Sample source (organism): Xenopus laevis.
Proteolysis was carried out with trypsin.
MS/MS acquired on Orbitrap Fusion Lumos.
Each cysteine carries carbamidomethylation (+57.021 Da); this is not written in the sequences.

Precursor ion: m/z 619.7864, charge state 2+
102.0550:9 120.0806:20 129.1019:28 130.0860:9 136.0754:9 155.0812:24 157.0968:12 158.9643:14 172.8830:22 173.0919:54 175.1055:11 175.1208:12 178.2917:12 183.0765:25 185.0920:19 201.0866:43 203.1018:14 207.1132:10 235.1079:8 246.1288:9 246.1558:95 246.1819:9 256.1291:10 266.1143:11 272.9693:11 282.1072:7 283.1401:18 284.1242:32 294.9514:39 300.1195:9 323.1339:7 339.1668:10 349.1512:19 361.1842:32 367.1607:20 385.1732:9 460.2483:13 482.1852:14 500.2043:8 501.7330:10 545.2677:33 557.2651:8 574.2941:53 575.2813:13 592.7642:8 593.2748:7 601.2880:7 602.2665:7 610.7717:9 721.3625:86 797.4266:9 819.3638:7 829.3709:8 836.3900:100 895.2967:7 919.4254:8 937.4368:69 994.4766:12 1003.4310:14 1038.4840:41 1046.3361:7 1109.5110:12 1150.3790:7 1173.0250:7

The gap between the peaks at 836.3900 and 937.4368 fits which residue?
It works out to 101.0468, which fits threonine (T) (residue mass 101.0477).

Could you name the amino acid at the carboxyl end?
R, arginine.

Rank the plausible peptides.
EATTDFNVDAR (0.99)

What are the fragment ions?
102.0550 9 a1
120.0806 20 immonium F
129.1019 28 unassigned
130.0860 9 unassigned
136.0754 9 unassigned
155.0812 24 unassigned
157.0968 12 unassigned
158.9643 14 unassigned
172.8830 22 unassigned
173.0919 54 a2
175.1055 11 unassigned
175.1208 12 y1
178.2917 12 unassigned
183.0765 25 b2-H2O
185.0920 19 int(TT-H2O)
201.0866 43 b2
203.1018 14 int(TT)
207.1132 10 unassigned
235.1079 8 unassigned
246.1288 9 unassigned
246.1558 95 y2
246.1819 9 unassigned
256.1291 10 unassigned
266.1143 11 unassigned
272.9693 11 unassigned
282.1072 7 unassigned
283.1401 18 unassigned
284.1242 32 b3-H2O
294.9514 39 unassigned
300.1195 9 unassigned
323.1339 7 unassigned
339.1668 10 unassigned
349.1512 19 unassigned
361.1842 32 y3
367.1607 20 unassigned
385.1732 9 b4-H2O
460.2483 13 y4
482.1852 14 unassigned
500.2043 8 unassigned
501.7330 10 unassigned
545.2677 33 unassigned
557.2651 8 y5-NH3
574.2941 53 y5
575.2813 13 unassigned
592.7642 8 unassigned
593.2748 7 unassigned
601.2880 7 unassigned
602.2665 7 unassigned
610.7717 9 unassigned
721.3625 86 y6
797.4266 9 unassigned
819.3638 7 y7-NH3
829.3709 8 unassigned
836.3900 100 y7
895.2967 7 unassigned
919.4254 8 y8-H2O
937.4368 69 y8
994.4766 12 unassigned
1003.4310 14 unassigned
1038.4840 41 y9
1046.3361 7 unassigned
1109.5110 12 unassigned
1150.3790 7 unassigned
1173.0250 7 unassigned

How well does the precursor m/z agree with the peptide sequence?
The m/z should be 619.7860 in theory, so the error is +0.6 ppm.